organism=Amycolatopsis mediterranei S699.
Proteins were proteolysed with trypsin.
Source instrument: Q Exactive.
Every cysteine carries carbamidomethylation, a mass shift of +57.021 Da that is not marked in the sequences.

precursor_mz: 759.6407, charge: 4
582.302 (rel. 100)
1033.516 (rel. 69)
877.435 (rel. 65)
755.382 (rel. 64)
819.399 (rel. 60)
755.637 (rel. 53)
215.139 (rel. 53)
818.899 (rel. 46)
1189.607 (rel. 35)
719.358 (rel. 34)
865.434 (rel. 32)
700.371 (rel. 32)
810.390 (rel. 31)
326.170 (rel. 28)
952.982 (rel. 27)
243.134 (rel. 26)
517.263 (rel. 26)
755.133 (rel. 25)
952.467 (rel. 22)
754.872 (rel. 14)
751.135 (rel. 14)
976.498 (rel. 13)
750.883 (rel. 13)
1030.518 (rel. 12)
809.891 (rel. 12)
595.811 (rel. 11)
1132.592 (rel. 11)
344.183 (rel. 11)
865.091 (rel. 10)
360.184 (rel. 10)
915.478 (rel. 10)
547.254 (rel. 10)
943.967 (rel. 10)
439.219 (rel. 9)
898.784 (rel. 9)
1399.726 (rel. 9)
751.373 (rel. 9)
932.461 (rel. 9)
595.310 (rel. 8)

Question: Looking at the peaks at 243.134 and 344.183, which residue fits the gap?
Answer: The spacing comes out at 101.049. That corresponds to threonine (T), residue mass 101.048.

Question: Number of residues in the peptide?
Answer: 27 residues long.

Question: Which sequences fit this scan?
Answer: ELTVTHEIRNEGEQPIGVGVGTHPYFR [high, 99%]

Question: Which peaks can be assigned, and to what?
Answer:
582.302	y4
719.358	y5
360.184	y5 2+
877.435	y7
439.219	y7 2+
976.498	y8
326.170	y8 3+
1033.516	y9
517.263	y9 2+
1132.592	y10
1189.607	y11
595.310	y11 2+
1399.726	y13
700.371	y13 2+
865.091	y23 3+
243.134	b2
344.183	b3
810.390	b7
754.872	b13 2+
818.899	b14 2+
952.467	b17 2+
1030.518	b19 2+
809.891	b14-H2O 2+
943.967	b17-NH3 2+
215.139	a2
755.133	precursor-H2O 4+
755.382	precursor-NH3 4+
595.811	y11 2+ iso1
755.637	precursor-NH3 4+ iso1
819.399	b14 2+ iso1

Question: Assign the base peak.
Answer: The peak at m/z 582.302 is assigned to y4, which represents the last 4 residues (PYFR), charge 1+.

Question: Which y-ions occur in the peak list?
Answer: y4, y5, y7, y8, y9, y10, y11, y13 and y23.